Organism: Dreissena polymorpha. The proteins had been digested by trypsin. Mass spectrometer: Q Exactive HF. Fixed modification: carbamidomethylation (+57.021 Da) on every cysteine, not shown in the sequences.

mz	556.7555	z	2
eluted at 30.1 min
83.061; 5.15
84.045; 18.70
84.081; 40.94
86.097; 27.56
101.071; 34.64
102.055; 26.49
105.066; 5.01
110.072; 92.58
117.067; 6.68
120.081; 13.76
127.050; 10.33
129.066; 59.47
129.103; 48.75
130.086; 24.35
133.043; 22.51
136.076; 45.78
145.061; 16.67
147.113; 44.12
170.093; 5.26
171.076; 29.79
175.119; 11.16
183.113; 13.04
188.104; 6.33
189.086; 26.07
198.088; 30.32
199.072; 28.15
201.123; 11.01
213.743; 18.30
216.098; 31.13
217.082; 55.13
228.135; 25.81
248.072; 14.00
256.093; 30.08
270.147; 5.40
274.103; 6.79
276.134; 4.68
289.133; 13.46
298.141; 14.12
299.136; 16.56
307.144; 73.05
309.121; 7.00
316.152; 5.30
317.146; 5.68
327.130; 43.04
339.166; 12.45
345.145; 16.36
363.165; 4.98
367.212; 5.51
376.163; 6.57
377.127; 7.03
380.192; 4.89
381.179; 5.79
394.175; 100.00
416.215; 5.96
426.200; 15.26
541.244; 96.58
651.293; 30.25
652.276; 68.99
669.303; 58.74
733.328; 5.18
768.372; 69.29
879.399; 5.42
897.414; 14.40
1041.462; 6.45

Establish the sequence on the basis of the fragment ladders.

The 2+ precursor at m/z 556.7555 corresponds to a neutral mass of 1111.496 Da.

y ladder from the C-terminus, baseline water + proton = 19.018:
y1 147.113: +128.095 = K
y2 307.144: +160.031 = C(+57.02)
y3 394.175: +87.031 = S
y4 541.244: +147.069 = F
y5 669.303: +128.059 = Q
y6 768.372: +99.069 = V
y7 897.414: +129.042 = E
y9 1041.462: +144.048 = perhaps G + S (order unknown)
From the last y ion up to MH+: 71.04 = A

b ladder, read from the N-terminal end, beginning with a proton (1.007):
b(n) 129.066: +128.059 = perhaps Q, or A + G (order unknown)
b(n) 216.098: +87.032 = S
b(n) 345.145: +129.047 = E

From b 129.066, y 1041.462 and the neutral mass: 57.02 = G

We match the spectrum to AGSEVQFSCK, calculated mass 1111.497 Da.

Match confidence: 0.99
Peak annotations: 394.175 y3, 541.244 y4, 307.144 y2, 768.372 y6, 652.276 y5-NH3, 129.066 b2, 669.303 y5, 217.082 int. SE, 129.103 y1-H2O, 147.113 y1, 327.130 b4-H2O, 84.081 immonium K-NH3, 101.071 a2, 216.098 b3, 198.088 b3-H2O, 651.293 y5-H2O, 256.093 int. GSE-H2O, 199.072 int. SE-H2O, 102.055 immonium E, 189.086 int. SE-CO, 228.135 int. VQ, 130.086 y1-NH3, 133.043 immonium C(cam), 84.045 immonium E-H2O, 145.061 int. GS, 345.145 b4, 426.200 b5-H2O, 897.414 y7, 298.141 int. SEV-H2O, 248.072 int. SC, 120.081 immonium F, 289.133 y2-H2O, 127.050 int. GS-H2O, 274.103 int. GSE, 117.067 int. GS-CO, 376.163 y3-H2O, 1041.462 y9, 188.104 a3, 317.146 a4, 879.399 y7-H2O, 316.152 int. SEV, 363.165 int. QFS, 276.134 int. QF